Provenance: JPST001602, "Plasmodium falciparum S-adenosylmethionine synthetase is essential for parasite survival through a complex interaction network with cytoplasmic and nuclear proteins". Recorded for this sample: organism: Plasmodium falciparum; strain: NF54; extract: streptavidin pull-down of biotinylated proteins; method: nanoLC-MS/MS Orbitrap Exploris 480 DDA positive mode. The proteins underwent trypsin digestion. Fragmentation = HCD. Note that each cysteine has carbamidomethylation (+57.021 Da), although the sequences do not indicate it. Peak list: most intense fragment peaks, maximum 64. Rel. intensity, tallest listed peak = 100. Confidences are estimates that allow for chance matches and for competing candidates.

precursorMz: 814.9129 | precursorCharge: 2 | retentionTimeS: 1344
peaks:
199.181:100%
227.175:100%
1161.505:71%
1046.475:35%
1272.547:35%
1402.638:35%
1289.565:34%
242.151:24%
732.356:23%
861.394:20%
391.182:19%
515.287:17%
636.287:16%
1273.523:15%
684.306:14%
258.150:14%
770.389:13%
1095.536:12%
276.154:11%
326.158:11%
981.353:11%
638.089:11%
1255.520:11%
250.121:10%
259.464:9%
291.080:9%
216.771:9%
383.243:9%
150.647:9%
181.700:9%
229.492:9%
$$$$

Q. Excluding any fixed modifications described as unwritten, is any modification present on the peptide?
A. Negative.

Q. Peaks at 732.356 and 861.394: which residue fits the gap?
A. The gap is 129.038, which matches glutamate (E), residue mass 129.043.

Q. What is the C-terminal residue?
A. That is lysine (K).

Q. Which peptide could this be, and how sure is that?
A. IIIQDGQENNLDEK (confidence 0.99)

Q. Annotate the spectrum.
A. {"a2": 199.18, "b2": 227.18, "IQ internal": 242.15, "y2-18": 258.15, "y2": 276.15, "y3": 391.18, "y11-18^2": 636.29, "y6": 732.36, "y7": 861.39, "y9": 1046.48, "y10": 1161.51, "y11-17": 1272.55, "y11": 1289.57, "y12": 1402.64}

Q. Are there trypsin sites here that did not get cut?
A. Count: 0.

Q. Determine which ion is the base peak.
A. m/z 199.181: a2, the first 2 residues (II), charge 1+, minus CO.

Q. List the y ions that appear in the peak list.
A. y2, y3, y6, y7, y9, y10, y11 and y12.